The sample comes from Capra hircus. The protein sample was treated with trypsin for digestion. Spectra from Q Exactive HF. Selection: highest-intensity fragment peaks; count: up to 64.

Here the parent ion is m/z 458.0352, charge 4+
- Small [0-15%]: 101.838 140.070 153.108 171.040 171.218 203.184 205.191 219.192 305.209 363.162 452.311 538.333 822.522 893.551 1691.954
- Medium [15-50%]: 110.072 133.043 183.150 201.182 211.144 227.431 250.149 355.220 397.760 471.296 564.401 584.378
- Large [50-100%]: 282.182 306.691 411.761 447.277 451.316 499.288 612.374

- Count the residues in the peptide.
  It contains 11 residues.

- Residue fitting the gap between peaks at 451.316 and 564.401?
  The distance between the peaks is 113.085, which fits the residue mass of leucine or isoleucine (L/I), 113.084.

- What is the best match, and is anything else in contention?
  (itraq8)-GHIPLALC(cam)VLK(itraq8)
Estimated probability: 0.99

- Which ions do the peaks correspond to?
  110.072 → immonium H
133.043 → immonium C(cam)
183.150 → int IP-CO
211.144 → int IP
250.149 → b2(2+)
282.182 → int PLA
305.209 → intact tag
306.691 → b3(2+)
355.220 → b4(2+)
411.761 → b5(2+)
447.277 → b6(2+)
451.316 → y1
471.296 → a2
499.288 → b2
564.401 → y2
584.378 → a3
612.374 → b3
822.522 → b5
893.551 → b6

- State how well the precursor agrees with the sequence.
  From the calculated m/z, 458.0377, an error of -5.5 ppm follows.